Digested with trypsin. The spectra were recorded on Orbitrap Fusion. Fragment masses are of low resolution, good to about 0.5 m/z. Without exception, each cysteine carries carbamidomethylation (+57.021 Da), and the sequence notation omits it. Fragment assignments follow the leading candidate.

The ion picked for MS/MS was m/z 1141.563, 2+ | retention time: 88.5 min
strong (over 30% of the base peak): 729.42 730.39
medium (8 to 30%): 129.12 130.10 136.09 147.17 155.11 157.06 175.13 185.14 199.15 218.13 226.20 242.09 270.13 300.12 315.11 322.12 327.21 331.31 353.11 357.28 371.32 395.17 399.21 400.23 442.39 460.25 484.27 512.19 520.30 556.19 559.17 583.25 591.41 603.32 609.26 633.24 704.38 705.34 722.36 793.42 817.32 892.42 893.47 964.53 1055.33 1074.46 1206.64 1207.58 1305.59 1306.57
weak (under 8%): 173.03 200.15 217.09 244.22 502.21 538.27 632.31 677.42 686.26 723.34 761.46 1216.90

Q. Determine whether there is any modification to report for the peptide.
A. No modification to report.

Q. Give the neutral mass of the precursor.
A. First m/z − 1.00728, then × 2: 2281.111 Da.

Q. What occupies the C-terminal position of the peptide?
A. Lysine, K.

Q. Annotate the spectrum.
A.
ion	m/z
y1 +K	147.17
y2 +A	218.13
y3 +I	331.31
y4 +E	460.25
y6 +GD	632.31
y7 +P	729.42
y8 +Y	892.42
y11 +DQA	1206.64
y12 +V	1305.59
b2 +AL	185.14
b3 +D	300.12
b5 +TT	502.21
b6 +G	559.17
b7 +Y	722.36
y1-H2O	129.12
y1-NH3	130.10
b5-H2O	484.27
b7-H2O	704.38
a2	157.06
imm Y	136.09
y7 M+1	730.39
y8 M+1	893.47
y11 M+1	1207.58

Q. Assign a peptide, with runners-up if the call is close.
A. ALDTTGYIAAVDQAYPGDEIAK [99%]

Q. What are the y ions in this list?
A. y1, y2, y3, y4, y6, y7, y8, y11 and y12.

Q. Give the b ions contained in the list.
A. b2, b3, b5, b6 and b7.

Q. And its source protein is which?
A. Hydrolase, carbon-nitrogen family protein (MSMEG_0924, A0QQY9), residues 187 to 208; it is shared, with other genes numbering 1.